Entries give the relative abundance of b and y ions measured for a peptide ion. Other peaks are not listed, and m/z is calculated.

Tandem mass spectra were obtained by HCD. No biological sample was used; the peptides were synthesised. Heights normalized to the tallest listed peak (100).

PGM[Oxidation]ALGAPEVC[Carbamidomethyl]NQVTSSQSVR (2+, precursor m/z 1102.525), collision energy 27
mz 155.081 intens 4 b2
mz 175.119 intens 14 y1
mz 302.117 intens 28 b3
mz 361.219 intens 7 y3
mz 373.154 intens 41 b4
mz 486.238 intens 41 b5
mz 489.278 intens 5 y4
mz 543.260 intens 13 b6
mz 576.310 intens 8 y5
mz 614.297 intens 72 b7
mz 663.342 intens 17 y6
mz 764.390 intens 21 y7
mz 795.881 intens 6 y14(2+)
mz 840.392 intens 9 b9
mz 863.458 intens 10 y8
mz 939.460 intens 8 b10
mz 991.517 intens 6 y9
mz 1105.560 intens 6 y10
mz 1265.590 intens 21 y11
mz 1364.659 intens 10 y12
mz 1590.754 intens 100 y14
mz 1661.791 intens 12 y15
mz 1718.813 intens 34 y16

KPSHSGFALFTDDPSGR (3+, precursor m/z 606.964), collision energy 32
mz 175.119 intens 2 y1
mz 208.616 intens 5 y4(2+)
mz 226.155 intens 3 b2
mz 319.172 intens 2 y3
mz 371.188 intens 9 b7(2+)
mz 374.167 intens 2 y7(2+)
mz 406.706 intens 34 b8(2+)
mz 416.225 intens 100 y4
mz 447.701 intens 2 y8(2+)
mz 450.246 intens 2 b4
mz 463.248 intens 18 b9(2+)
mz 531.252 intens 22 y5
mz 536.782 intens 7 b10(2+)
mz 537.278 intens 3 b5
mz 594.299 intens 2 b6
mz 646.279 intens 25 y6
mz 685.323 intens 2 y13(2+)
mz 741.368 intens 7 b7
mz 747.327 intens 46 y7
mz 794.376 intens 5 b15(2+)
mz 812.405 intens 34 b8
mz 894.395 intens 34 y8
mz 925.489 intens 26 b9
mz 1007.479 intens 3 y9
mz 1072.557 intens 5 b10

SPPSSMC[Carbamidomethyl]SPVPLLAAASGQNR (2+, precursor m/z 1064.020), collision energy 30
mz 175.119 intens 3 y1
mz 185.092 intens 26 b2
mz 282.145 intens 12 b3
mz 289.162 intens 2 y2
mz 369.177 intens 10 b4
mz 456.209 intens 2 b5
mz 474.242 intens 8 y4
mz 561.274 intens 15 y5
mz 587.249 intens 13 b6
mz 632.311 intens 12 y6
mz 703.348 intens 23 y7
mz 747.280 intens 14 b7
mz 774.385 intens 31 y8
mz 834.312 intens 18 b8
mz 887.469 intens 16 y9
mz 931.365 intens 2 b9
mz 971.977 intens 13 y19(2+)
mz 1000.553 intens 2 y10
mz 1020.504 intens 68 y20(2+)
mz 1030.433 intens 26 b10
mz 1097.606 intens 100 y11
mz 1196.675 intens 7 y12
mz 1240.570 intens 2 b12
mz 1293.727 intens 76 y13
mz 1380.759 intens 34 y14
mz 1540.790 intens 21 y15
mz 1671.831 intens 8 y16
mz 1758.863 intens 8 y17
mz 1845.895 intens 2 y18
mz 1942.947 intens 11 y19

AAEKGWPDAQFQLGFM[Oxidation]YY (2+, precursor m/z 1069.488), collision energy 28
mz 143.081 intens 8 b2
mz 182.081 intens 4 y1
mz 272.124 intens 10 b3
mz 345.145 intens 34 y2
mz 400.219 intens 11 b4
mz 457.241 intens 22 b5
mz 492.180 intens 45 y3
mz 527.751 intens 5 b10(2+)
mz 601.285 intens 7 b11(2+)
mz 639.248 intens 8 y4
mz 643.320 intens 100 b6
mz 665.315 intens 9 b12(2+)
mz 696.270 intens 5 y5
mz 721.857 intens 7 b13(2+)
mz 740.373 intens 11 b7
mz 750.367 intens 10 b14(2+)
mz 809.354 intens 19 y6
mz 823.902 intens 4 b15(2+)
mz 855.400 intens 18 b8
mz 897.419 intens 3 b16(2+)
mz 926.437 intens 13 b9
mz 937.412 intens 8 y7
mz 1054.495 intens 21 b10
mz 1084.481 intens 4 y8
mz 1201.564 intens 13 b11
mz 1212.539 intens 3 y9
mz 1329.622 intens 19 b12
mz 1442.706 intens 17 b13
mz 1495.656 intens 11 y12
mz 1499.728 intens 7 b14
mz 1646.796 intens 7 b15

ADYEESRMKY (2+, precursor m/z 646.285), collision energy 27
mz 182.081 intens 9 y1
mz 187.071 intens 17 b2
mz 310.176 intens 11 y2
mz 350.135 intens 18 b3
mz 407.200 intens 3 y6(2+)
mz 426.180 intens 2 b7(2+)
mz 441.217 intens 4 y3
mz 471.721 intens 14 y7(2+)
mz 479.177 intens 10 b4
mz 491.700 intens 1 b8(2+)
mz 553.253 intens 100 y8(2+)
mz 555.748 intens 13 b9(2+)
mz 597.318 intens 6 y4
mz 608.220 intens 5 b5
mz 610.766 intens 31 y9(2+)
mz 684.350 intens 38 y5
mz 813.392 intens 61 y6
mz 851.353 intens 13 b7
mz 942.435 intens 58 y7
mz 982.393 intens 22 b8
mz 1105.498 intens 28 y8
mz 1110.488 intens 11 b9
mz 1220.525 intens 4 y9

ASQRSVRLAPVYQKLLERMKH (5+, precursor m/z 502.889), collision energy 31
mz 156.077 intens 67 y1
mz 159.076 intens 1 b2
mz 284.172 intens 1 y2
mz 286.160 intens 1 y4(2+)
mz 300.179 intens 1 b8(3+)
mz 323.858 intens 9 b9(3+)
mz 352.211 intens 1 y8(3+)
mz 356.209 intens 1 b10(3+)
mz 393.222 intens 2 b7(2+)
mz 407.224 intens 3 y6(2+)
mz 443.586 intens 1 b12(3+)
mz 449.252 intens 6 y10(3+)
mz 449.764 intens 3 b8(2+)
mz 463.766 intens 13 y7(2+)
mz 482.275 intens 1 y11(3+)
mz 485.283 intens 75 b9(2+)
mz 514.626 intens 2 y12(3+)
mz 527.813 intens 21 y8(2+)
mz 533.809 intens 5 b10(2+)
mz 538.305 intens 1 y13(3+)
mz 566.665 intens 3 b15(3+)
mz 571.313 intens 2 y4
mz 583.344 intens 100 b11(2+)
mz 591.842 intens 11 y9(2+)
mz 664.875 intens 32 b12(2+)
mz 673.374 intens 13 y10(2+)
mz 700.356 intens 4 y5
mz 728.905 intens 14 b13(2+)
mz 792.952 intens 2 b14(2+)
mz 813.440 intens 5 y6
mz 926.524 intens 5 y7

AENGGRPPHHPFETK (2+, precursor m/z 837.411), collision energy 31
mz 147.113 intens 3 y1
mz 248.160 intens 15 y2
mz 377.203 intens 9 y3
mz 524.271 intens 11 y4
mz 527.252 intens 19 b10(2+)
mz 585.274 intens 41 b6
mz 621.324 intens 89 y5
mz 649.313 intens 10 b12(2+)
mz 682.327 intens 6 b7
mz 713.834 intens 30 b13(2+)
mz 737.371 intens 8 y13(2+)
mz 758.383 intens 10 y6
mz 764.358 intens 6 b14(2+)
mz 895.442 intens 5 y7
mz 916.438 intens 51 b9
mz 1053.497 intens 100 b10
mz 1089.548 intens 22 y9

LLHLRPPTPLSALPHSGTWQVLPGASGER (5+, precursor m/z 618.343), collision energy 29
mz 175.119 intens 3 y1
mz 181.095 intens 1 y3(2+)
mz 227.175 intens 2 b2
mz 244.162 intens 1 b6(3+)
mz 304.162 intens 1 y2
mz 337.167 intens 53 y7(2+)
mz 361.183 intens 1 y3
mz 364.234 intens 5 b3
mz 393.709 intens 4 y8(2+)
mz 414.266 intens 1 b7(2+)
mz 448.215 intens 3 y4
mz 464.790 intens 2 b8(2+)
mz 477.318 intens 1 b4
mz 513.316 intens 1 b9(2+)
mz 519.252 intens 3 y5
mz 569.858 intens 3 b10(2+)
mz 576.274 intens 13 y6
mz 596.681 intens 1 b17(3+)
mz 600.312 intens 1 y11(2+)
mz 630.363 intens 10 b18(3+)
mz 633.419 intens 1 b5
mz 648.893 intens 5 b12(2+)
mz 673.326 intens 100 y7
mz 692.390 intens 13 b19(3+)
mz 705.435 intens 3 b13(2+)
mz 735.076 intens 39 b20(3+)
mz 768.099 intens 6 b21(3+)
mz 786.410 intens 4 y8
mz 822.491 intens 1 b15(2+)
mz 866.007 intens 1 b16(2+)
mz 885.479 intens 1 y9
mz 928.573 intens 1 b8
mz 945.041 intens 1 b18(2+)
mz 1038.081 intens 4 b19(2+)
mz 1102.110 intens 10 b20(2+)
mz 1151.645 intens 2 b21(2+)
mz 1409.863 intens 1 b13

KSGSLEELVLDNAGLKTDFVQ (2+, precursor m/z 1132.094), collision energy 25
mz 147.076 intens 12 y1
mz 246.145 intens 3 y2
mz 602.314 intens 7 b6
mz 609.288 intens 6 y5
mz 731.357 intens 7 b7
mz 737.383 intens 10 y6
mz 844.441 intens 19 b8
mz 878.478 intens 9 b17(2+)
mz 907.488 intens 12 y8
mz 935.991 intens 33 b18(2+)
mz 943.509 intens 30 b9
mz 978.525 intens 5 y9
mz 1009.526 intens 21 b19(2+)
mz 1056.594 intens 16 b10
mz 1059.060 intens 100 b20(2+)
mz 1068.047 intens 7 y20(2+)
mz 1092.568 intens 21 y10
mz 1171.620 intens 22 b11
mz 1207.595 intens 12 y11
mz 1285.663 intens 5 b12
mz 1320.679 intens 9 y12
mz 1356.701 intens 4 b13
mz 1419.748 intens 4 y13
mz 1526.806 intens 4 b15

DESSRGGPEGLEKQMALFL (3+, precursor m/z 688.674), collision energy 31
mz 132.102 intens 44 y1
mz 245.077 intens 16 b2
mz 279.170 intens 100 y2
mz 332.109 intens 3 b3
mz 392.254 intens 3 y3
mz 486.704 intens 2 b10(2+)
mz 543.247 intens 2 b11(2+)
mz 575.242 intens 8 b5
mz 575.320 intens 4 y10(2+)
mz 632.263 intens 4 b6
mz 671.815 intens 4 b13(2+)
mz 689.285 intens 14 b7
mz 722.391 intens 2 y6
mz 735.845 intens 28 b14(2+)
mz 801.365 intens 22 b15(2+)
mz 836.883 intens 47 b16(2+)
mz 850.486 intens 4 y7
mz 893.425 intens 69 b17(2+)
mz 910.472 intens 9 y17(2+)
mz 915.380 intens 20 b9
mz 966.960 intens 13 b18(2+)
mz 972.402 intens 10 b10
mz 979.528 intens 3 y8
mz 1085.486 intens 24 b11
mz 1214.528 intens 33 b12
mz 1342.623 intens 2 b13